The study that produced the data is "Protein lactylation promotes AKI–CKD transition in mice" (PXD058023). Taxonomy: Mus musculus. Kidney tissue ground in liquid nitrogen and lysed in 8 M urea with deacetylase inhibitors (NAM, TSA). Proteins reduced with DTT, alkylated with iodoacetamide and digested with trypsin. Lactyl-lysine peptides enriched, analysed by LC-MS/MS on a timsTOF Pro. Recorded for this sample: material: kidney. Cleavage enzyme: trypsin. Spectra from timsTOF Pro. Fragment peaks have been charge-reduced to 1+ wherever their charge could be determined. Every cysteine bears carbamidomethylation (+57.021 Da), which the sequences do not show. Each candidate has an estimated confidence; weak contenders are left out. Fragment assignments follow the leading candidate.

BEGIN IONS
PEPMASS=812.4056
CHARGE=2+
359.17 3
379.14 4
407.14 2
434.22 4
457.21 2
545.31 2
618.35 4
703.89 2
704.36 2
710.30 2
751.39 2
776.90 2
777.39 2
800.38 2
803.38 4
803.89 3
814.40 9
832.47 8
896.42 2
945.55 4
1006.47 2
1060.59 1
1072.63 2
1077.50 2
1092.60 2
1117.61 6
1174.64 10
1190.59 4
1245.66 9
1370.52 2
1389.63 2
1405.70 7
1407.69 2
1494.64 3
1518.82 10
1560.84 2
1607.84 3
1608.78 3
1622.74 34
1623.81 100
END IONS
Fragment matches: b3 (379.14) | y4 (434.22) | y6 (618.35) | y14^2 (776.90) | precursor-NH3^2 (803.89) | y7 (832.47) | y8 (945.55) | b9 (1006.47) | y9 (1060.59) | b10 (1077.50) | y10 (1117.61) | y11 (1174.64) | b11 (1190.59) | y12 (1245.66) | b13-NH3 (1389.63) | y13 (1405.70) | precursor (1623.81)
ID: AFCAGGDIK(hib)ALSEAK - 0.90
Formula: C70H114N18O24S | Monoisotopic mass: 1622.7974 Da | Mass error: -0.5 ppm | From protein: 3-hydroxyisobutyryl-CoA hydrolase, mitochondrial (Hibch, Q8QZS1) | Order taken from the database: S12-K15